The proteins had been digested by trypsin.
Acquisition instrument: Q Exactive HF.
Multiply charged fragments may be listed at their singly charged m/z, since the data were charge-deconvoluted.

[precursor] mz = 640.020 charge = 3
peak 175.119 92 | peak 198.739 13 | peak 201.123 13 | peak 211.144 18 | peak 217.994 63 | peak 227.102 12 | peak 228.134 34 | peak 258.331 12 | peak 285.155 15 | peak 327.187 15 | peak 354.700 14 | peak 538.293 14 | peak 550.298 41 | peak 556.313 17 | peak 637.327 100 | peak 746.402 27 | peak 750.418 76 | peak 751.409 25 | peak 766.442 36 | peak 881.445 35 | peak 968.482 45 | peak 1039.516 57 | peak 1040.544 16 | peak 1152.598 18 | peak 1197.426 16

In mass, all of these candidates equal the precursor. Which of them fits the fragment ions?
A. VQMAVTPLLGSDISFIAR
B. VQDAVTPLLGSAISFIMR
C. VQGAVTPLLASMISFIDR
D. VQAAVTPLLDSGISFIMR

VQGAVTPLLASMISFIDR, choice C. The counts of b and y ions that match are 2 for A, 3 for B, 12 for C and 3 for D.

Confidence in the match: 0.99
Peak labels: 175.119 (y_1), 550.298 (y_4), 637.327 (y_5), 750.418 (y_6), 881.445 (y_7), 968.482 (y_8), 1039.516 (y_9), 1152.598 (y_10), 228.134 (b_2), 285.155 (b_3), 556.313 (b_6), 766.442 (b_8), 538.293 (b_6-H2O), 201.123 (int(VT)), 211.144 (int(PL))